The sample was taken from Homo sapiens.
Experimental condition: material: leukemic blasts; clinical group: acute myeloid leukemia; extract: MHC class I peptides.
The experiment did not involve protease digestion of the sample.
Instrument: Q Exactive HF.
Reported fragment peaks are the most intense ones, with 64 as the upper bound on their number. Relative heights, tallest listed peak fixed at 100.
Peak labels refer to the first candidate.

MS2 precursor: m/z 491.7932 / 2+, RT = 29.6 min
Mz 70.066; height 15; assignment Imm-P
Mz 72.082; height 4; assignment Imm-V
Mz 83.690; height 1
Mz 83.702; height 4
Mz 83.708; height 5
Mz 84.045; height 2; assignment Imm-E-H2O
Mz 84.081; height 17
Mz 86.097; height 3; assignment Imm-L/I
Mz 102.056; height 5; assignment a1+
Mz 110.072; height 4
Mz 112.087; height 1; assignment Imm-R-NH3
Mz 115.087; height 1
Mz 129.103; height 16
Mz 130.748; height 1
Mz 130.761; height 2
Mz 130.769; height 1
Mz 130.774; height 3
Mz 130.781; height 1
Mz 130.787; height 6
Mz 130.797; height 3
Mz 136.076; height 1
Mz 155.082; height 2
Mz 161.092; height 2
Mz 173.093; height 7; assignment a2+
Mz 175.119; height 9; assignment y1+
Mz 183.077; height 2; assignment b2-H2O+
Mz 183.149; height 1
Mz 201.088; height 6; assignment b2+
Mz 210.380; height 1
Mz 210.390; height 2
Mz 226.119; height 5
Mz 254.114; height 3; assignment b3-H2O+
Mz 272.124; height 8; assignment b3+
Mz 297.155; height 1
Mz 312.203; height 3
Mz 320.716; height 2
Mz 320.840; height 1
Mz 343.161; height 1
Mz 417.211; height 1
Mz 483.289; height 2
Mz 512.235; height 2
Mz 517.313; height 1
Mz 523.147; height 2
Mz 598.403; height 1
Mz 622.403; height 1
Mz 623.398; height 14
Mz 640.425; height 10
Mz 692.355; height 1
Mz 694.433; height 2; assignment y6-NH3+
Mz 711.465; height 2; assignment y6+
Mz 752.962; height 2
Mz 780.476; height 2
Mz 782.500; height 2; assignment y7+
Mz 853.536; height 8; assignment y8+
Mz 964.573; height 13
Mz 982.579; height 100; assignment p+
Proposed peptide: EAAVIRAPR, very likely, 95%
Modified residues: none
Molecular formula: C42H75N15O12
Monoisotopic mass: 981.5720 Da
Error: -0.1 ppm
From protein: Protein sidekick-2 (SDK2, Q58EX2)
Residues: 128-136
Species: Homo sapiens